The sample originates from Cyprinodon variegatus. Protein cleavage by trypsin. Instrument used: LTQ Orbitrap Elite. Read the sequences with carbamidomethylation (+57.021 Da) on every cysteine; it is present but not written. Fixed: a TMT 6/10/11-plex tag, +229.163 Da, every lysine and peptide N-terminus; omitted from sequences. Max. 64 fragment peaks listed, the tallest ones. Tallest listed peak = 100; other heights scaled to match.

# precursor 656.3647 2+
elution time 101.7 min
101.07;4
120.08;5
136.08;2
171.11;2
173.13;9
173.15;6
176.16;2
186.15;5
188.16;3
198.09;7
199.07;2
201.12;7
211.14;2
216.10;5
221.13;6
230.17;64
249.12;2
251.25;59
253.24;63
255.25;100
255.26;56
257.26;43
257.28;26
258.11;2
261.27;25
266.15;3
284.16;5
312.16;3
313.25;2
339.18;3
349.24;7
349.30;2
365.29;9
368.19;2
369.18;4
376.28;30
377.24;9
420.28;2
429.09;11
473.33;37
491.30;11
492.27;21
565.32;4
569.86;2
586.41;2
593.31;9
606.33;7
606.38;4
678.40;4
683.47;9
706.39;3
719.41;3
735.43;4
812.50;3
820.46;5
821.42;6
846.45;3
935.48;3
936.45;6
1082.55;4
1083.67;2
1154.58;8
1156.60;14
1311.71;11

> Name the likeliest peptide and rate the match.
FDTIDDK
Confidence: very high, 99%

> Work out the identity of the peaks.
120.08 -> imm. F; 230.17 -> cleaved tag; 349.24 -> a1; 376.28 -> y1; 377.24 -> b1; 491.30 -> y2; 492.27 -> b2; 565.32 -> a3; 593.31 -> b3; 606.33 -> y3; 678.40 -> a4; 706.39 -> b4; 719.41 -> y4; 820.46 -> y5; 821.42 -> b5; 935.48 -> y6; 936.45 -> b6; 1311.71 -> precursor

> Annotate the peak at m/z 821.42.
The ion observed at m/z 821.42 is b5. It represents the first 5 residues (FDTID), charge 1+.

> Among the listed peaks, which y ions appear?
y1, y2, y3, y4, y5 and y6.